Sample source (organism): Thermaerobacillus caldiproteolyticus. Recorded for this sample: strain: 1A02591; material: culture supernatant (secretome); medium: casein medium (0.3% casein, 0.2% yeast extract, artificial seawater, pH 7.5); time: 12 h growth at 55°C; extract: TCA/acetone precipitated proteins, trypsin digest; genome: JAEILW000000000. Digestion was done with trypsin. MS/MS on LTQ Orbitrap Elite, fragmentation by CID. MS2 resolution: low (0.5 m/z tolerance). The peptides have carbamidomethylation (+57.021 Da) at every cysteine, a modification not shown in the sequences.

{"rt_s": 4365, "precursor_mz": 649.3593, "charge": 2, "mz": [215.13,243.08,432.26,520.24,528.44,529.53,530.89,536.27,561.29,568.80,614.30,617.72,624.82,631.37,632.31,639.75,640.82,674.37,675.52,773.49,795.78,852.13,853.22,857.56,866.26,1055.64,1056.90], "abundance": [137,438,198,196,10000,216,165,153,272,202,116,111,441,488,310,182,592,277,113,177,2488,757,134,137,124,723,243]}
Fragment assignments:
432.26  y4
561.29  y5 +E
674.37  y6 +L
1055.64  y10
528.44  y10^2
243.08  b2 +LE
215.13  a2
675.52  y6 M+1
Top candidate: LEPGQVLEGTVR
Probability correct: 0.90
PTMs: none
Molecular formula: C56H96N16O19
Mass error: +0.2 ppm
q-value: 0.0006
Source protein: Small subunit ribosomal protein S1 (HNR31_001781, A0A7V9Z6U8)
Location: 190-201
Taxon: Thermaerobacillus caldiproteolyticus
Neutral mass: 1296.704 Da